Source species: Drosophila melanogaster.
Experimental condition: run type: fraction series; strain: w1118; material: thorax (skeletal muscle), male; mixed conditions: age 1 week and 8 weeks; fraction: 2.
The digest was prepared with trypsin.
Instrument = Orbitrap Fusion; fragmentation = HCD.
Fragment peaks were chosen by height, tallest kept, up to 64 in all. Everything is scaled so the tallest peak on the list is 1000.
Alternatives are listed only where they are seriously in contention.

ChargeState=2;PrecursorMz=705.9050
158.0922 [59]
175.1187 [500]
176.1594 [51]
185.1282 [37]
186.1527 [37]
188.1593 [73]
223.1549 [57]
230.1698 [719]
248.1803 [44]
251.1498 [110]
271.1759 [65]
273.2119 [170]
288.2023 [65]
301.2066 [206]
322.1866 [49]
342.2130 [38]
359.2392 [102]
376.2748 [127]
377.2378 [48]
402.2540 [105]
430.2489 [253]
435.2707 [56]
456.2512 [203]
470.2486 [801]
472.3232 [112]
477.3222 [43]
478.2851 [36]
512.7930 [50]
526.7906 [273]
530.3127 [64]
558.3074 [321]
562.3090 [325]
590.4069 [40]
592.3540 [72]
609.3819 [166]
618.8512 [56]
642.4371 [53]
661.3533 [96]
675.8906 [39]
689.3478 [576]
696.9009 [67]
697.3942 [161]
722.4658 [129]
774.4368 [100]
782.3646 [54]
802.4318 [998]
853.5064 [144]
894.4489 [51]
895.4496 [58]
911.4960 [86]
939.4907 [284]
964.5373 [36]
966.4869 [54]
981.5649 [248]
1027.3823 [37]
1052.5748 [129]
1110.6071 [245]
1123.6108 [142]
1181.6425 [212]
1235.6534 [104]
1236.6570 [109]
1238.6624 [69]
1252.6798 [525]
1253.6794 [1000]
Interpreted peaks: y1 (175.1187) | y2 (288.2023) | y3 (359.2392) | y4 (472.3232) | y5 (609.3819) | y6 (722.4658) | y7 (853.5064) | y8 (981.5649) | y9 (1110.6071) | b1 (301.2066) | b2 (430.2489) | b3 (558.3074) | b4 (689.3478) | b5 (802.4318) | b6 (939.4907) | b6++ (470.2486) | b7 (1052.5748) | b7++ (526.7906) | b8 (1123.6108) | b8++ (562.3090) | b9++ (618.8512) | y1-NH3 (158.0922) | y2-NH3 (271.1759) | y3-NH3 (342.2130) | y5-NH3 (592.3540) | y8-NH3 (964.5373) | a1 (273.2119) | a2 (402.2540) | a3 (530.3127) | a4 (661.3533) | a5 (774.4368) | a6 (911.4960) | precursor-H2O++ (696.9009) | precursor-NH3++ (697.3942) | internal LA (185.1282) | internal LH-CO (223.1549) | internal LH (251.1498) | internal HLA (322.1866) | internal LHLA (435.2707) | whole tag (230.1698)
Best candidate: [TMT6plex]-AEQMLHLALR
Conf.: 99%
Alternative assignments: none
Mods: a TMT 6/10/11-plex tag on the N-terminus | Monoisotopic mass: 1409.8016 Da | Precursor mass error: -4.4 ppm | Share of listed intensity explained: 73% | Bonds covered: 9 of 9 | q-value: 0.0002 | Species: Drosophila melanogaster | Observed mass: 1409.795 Da | Order not fixed by the main ion series: none